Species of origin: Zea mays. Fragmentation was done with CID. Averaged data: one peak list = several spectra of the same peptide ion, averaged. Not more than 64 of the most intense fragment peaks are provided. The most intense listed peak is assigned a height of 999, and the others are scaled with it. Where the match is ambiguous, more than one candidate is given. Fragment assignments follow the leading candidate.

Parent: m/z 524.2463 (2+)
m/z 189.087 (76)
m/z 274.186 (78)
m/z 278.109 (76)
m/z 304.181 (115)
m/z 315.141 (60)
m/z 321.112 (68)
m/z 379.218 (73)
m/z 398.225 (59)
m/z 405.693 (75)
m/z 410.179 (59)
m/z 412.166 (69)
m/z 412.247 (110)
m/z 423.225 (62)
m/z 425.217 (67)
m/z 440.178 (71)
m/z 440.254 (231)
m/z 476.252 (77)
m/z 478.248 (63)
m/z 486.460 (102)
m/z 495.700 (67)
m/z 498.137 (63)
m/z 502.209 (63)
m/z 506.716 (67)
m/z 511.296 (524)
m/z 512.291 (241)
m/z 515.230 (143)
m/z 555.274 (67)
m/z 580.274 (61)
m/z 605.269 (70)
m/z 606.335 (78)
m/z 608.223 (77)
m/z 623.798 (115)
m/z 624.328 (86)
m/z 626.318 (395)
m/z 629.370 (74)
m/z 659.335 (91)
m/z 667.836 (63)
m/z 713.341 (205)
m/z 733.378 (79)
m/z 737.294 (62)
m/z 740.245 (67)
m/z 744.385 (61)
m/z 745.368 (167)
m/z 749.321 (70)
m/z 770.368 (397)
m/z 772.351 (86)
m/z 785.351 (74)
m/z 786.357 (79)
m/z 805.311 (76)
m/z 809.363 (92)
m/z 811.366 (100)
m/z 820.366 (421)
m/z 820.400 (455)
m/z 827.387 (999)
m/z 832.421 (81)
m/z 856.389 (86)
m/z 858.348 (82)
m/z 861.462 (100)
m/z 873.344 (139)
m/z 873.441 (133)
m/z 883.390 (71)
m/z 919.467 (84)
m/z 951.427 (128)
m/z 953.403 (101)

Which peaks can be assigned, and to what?
  440.254 y4+
  511.296 y5+
  626.318 y6+
  713.341 y7+
  770.368 y8+
  827.387 y9+
  278.109 b3+
  608.223 b7+
  423.225 y4-NH3+
  515.230 precursor-H2O++
  512.291 y5+ M+1

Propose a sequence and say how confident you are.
{"GYGGSDAPPAR": "99%"}

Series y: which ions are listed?
y4, y5, y6, y7, y8 and y9.

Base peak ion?
m/z 827.387 = y9+; the last 9 residues (GGSDAPPAR), charge 1+.

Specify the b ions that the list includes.
b3 and b7.

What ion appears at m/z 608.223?
The peak at m/z 608.223 comes from b7+, that is, the first 7 residues (GYGGSDA), charge 1+.